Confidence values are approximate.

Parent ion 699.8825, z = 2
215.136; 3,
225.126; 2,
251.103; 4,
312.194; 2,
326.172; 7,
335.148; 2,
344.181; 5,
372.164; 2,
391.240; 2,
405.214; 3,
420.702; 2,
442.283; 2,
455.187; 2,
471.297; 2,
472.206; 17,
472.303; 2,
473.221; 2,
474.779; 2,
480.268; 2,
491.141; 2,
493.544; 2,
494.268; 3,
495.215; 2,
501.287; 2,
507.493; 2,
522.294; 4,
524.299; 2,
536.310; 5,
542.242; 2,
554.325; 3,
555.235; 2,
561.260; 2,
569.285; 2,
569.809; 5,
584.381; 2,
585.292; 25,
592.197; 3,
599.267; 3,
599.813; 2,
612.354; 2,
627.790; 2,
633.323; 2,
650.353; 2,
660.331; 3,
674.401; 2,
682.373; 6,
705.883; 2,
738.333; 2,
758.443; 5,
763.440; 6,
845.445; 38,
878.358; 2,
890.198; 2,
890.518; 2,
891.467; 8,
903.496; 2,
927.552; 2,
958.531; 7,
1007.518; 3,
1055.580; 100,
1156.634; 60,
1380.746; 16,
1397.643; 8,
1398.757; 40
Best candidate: EITPLFLIHC(cam)R (confidence 0.99)
Elemental formula: C64H103N17O16S | Matched intensity: 71% | Cleavages seen: 7 of 10 | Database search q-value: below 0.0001 | Protein match: Desmoglein-4 (Dsg4, Q7TMD7) | Protein positions: 118-128 | Protein's organism: Mus musculus | Observed mass: 1397.750 Da
Peak annotations: 215.136 -> a2, 225.126 -> b2-H2O, 312.194 -> int ITP, 326.172 -> b3-H2O, 335.148 -> y2, 344.181 -> b3, 455.187 -> y3-NH3, 471.297 -> int PLFL, 472.206 -> y3, 536.310 -> b5-H2O, 554.325 -> b5, 569.809 -> y9-H2O^2+, 584.381 -> int PLFLI, 585.292 -> y4, 845.445 -> y6, 927.552 -> b8, 958.531 -> y7, 1055.580 -> y8, 1156.634 -> y9, 1398.757 -> parent

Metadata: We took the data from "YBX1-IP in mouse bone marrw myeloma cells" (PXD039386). Origin (species): Mus musculus. Conditions of this sample: material: bone marrow myeloma cells; treatment: immunoprecipitation with anti-YBX1 antibody; extract: YBX1 immunoprecipitate, in-gel trypsin digest. Protein digestion was performed with trypsin. How were the spectra acquired? On Q Exactive HF, using CID.